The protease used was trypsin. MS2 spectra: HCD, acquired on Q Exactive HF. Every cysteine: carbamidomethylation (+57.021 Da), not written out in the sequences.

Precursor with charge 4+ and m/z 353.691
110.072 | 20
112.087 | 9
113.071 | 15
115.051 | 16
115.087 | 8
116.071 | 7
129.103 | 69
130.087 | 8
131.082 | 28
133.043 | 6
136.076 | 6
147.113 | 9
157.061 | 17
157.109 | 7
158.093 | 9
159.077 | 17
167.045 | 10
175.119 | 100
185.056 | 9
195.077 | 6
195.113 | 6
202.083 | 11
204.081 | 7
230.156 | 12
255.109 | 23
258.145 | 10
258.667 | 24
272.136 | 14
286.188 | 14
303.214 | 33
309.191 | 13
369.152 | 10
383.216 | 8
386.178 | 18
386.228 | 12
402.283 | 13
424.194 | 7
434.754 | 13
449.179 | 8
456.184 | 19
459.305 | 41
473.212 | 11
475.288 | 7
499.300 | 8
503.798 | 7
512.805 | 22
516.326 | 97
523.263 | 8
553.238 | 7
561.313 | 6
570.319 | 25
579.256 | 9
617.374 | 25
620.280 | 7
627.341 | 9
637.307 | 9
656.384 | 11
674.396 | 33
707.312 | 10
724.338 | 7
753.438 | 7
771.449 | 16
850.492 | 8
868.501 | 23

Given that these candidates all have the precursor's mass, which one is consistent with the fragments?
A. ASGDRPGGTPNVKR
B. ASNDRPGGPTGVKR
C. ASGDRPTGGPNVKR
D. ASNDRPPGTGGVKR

D, i.e. ASNDRPPGTGGVKR. How many b and y ions match? 9 for A, 13 for B, 7 for C and 18 for D.

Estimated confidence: 0.99
Ion assignments:
- 175.119: y1
- 303.214: y2
- 402.283: y3
- 459.305: y4
- 230.156: y4^2
- 516.326: y5
- 258.667: y5^2
- 617.374: y6
- 309.191: y6^2
- 674.396: y7
- 771.449: y8
- 386.228: y8^2
- 868.501: y9
- 434.754: y9^2
- 512.805: y10^2
- 570.319: y11^2
- 627.341: y12^2
- 159.077: b2
- 157.109: y1-H2O
- 158.093: y1-NH3
- 286.188: y2-NH3
- 499.300: y5-NH3
- 656.384: y7-H2O
- 753.438: y8-H2O
- 850.492: y9-H2O
- 503.798: y10-H2O^2
- 561.313: y11-H2O^2
- 255.109: b3-H2O
- 131.082: a2
- 115.051: int. GG
- 195.113: int. PP
- 202.083: int. SN
- 272.136: int. DR
- 386.178: int. NDR
- 473.212: int. SNDR
- 112.087: R-NH3 immonium